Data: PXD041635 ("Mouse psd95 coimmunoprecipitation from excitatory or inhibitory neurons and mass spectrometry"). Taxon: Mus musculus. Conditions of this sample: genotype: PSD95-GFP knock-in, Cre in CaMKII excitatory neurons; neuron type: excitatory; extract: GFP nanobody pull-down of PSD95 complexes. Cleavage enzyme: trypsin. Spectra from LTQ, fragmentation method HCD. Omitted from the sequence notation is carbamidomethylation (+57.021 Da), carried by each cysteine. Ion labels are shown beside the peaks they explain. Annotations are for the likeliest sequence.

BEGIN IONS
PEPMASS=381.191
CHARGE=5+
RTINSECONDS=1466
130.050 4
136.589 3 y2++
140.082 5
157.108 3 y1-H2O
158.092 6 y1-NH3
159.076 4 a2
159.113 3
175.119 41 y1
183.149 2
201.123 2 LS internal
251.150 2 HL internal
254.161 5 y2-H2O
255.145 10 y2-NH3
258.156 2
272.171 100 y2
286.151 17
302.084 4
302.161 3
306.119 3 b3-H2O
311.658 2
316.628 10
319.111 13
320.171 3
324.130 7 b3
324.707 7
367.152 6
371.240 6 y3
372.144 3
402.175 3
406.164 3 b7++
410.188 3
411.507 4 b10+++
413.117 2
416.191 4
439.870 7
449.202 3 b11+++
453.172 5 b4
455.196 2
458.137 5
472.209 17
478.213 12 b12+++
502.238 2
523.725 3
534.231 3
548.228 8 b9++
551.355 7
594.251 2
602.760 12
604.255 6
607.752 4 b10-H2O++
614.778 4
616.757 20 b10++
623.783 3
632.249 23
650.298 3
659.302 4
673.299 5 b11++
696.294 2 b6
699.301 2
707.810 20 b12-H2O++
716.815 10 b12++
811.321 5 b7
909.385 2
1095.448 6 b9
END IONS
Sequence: DAHEKDDFHHLSVVPR, very strong
Modified residues: none; Calculated monoisotopic mass: 1900.9180 Da; Matched intensity: 60%; Backbone bonds with an ion: 11 of 15; Source protein: Glutamate receptor ionotropic, NMDA 2B (Grin2b, Q01097); Location: 52-67; Species: Mus musculus; Observed mass: 1900.919 Da